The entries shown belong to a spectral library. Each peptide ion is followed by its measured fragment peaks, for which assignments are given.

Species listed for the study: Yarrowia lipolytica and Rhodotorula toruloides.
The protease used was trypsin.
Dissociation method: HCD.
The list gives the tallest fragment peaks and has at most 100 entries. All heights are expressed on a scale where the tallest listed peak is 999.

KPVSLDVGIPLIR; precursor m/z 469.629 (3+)
{129.102, 27};{143.118, 20};{175.119, 43} (y1);{178.325, 11};{183.149, 32} (int IP-28)
{208.108, 20};{211.144, 31} (int IP);{249.673, 363} (y4^2+);{262.140, 36};{271.176, 19} (y2-17)
{288.203, 50} (y2);{325.223, 16} (b3);{341.146, 41};{384.258, 10} (y7^2+);{398.203, 17}
{398.732, 19} (b8^2+);{400.182, 11};{401.287, 93} (y3);{412.255, 14} (b4);{441.193, 22}
{441.275, 12};{451.231, 14};{452.215, 27};{481.314, 36} (y4-17);{498.340, 999} (y4)
{512.273, 26} (int PVSLD);{525.340, 18} (b5);{611.425, 23} (y5);{622.356, 19} (b6-18);{640.367, 180} (b6)
{668.445, 105} (y6);{697.390, 25};{708.424, 11};{721.430, 11} (b7-18);{739.435, 34} (b7)
{768.461, 16} (a8);{778.445, 42} (b8-18);{796.455, 629} (b8);{810.475, 17};{881.541, 15} (a9)
{891.531, 12} (b9-18);{909.539, 113} (b9)
Confidence in the match: very high

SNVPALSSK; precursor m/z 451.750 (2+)
{110.070, 219};{115.049, 16};{129.101, 49} (y1-18);{130.085, 37} (y1-17);{147.112, 77} (y1)
{157.059, 44};{167.044, 26};{169.096, 33} (int PA);{174.086, 48} (a2);{178.325, 10}
{184.071, 11} (b2-18);{185.054, 85} (b2-17);{186.123, 16};{202.081, 806} (b2);{202.102, 11}
{226.117, 12};{234.144, 22} (y2);{256.128, 76};{257.138, 98};{262.139, 22}
{273.155, 15} (a3);{282.181, 22} (int PAL);{284.123, 14} (b3-17);{285.133, 99};{301.149, 105} (b3)
{301.678, 112} (y6^2+);{319.160, 19};{321.176, 76} (y3);{343.161, 12};{351.208, 25} (y7^2+)
{353.180, 23};{369.211, 30} (int PALS);{376.181, 50};{396.164, 29};{414.176, 33}
{434.258, 57} (y4);{438.233, 19};{442.715, 24};{456.243, 18} (int PALSS);{474.254, 14}
{489.267, 35};{505.298, 116} (y5);{519.252, 11};{527.260, 18};{584.339, 43} (y6-18)
{600.297, 29};{602.349, 999} (y6);{618.309, 108};{641.302, 10};{701.417, 157} (y7)
{738.316, 11};{756.328, 47};{765.376, 193};{774.336, 14};{815.456, 11} (y8)
Confidence in the match: very high